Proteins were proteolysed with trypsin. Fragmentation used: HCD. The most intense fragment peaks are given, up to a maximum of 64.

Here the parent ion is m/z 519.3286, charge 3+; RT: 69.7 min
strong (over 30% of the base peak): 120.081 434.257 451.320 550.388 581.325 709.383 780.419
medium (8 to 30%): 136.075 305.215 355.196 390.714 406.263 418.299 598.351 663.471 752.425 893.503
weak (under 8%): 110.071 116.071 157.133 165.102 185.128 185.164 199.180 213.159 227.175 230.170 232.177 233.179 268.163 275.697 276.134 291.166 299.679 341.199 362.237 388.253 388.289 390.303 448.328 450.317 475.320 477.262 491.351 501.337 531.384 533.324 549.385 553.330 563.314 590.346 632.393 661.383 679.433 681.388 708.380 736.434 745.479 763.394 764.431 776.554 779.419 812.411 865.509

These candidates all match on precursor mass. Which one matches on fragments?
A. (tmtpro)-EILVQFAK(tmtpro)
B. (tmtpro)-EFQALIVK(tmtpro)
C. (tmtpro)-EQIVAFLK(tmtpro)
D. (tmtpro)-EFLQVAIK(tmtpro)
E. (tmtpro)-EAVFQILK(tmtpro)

B, i.e. (tmtpro)-EFQALIVK(tmtpro).

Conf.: 99%
Ions assigned:
y1 451.320
y2 550.388
y2^2+ 275.697
y3 663.471
y4 776.554
b1 434.257
b2 581.325
b3 709.383
b4 780.419
b5 893.503
b2-18 563.314
b4-17 763.394
a1 406.263
a2 553.330
a3 681.388
a4 752.425
a5 865.509
internal AL-28 157.133
internal AL 185.128
internal IV-28 185.164
internal LI-28 199.180
internal IV 213.159
internal LI 227.175
internal FQ 276.134
immonium F 120.081
whole tag 305.215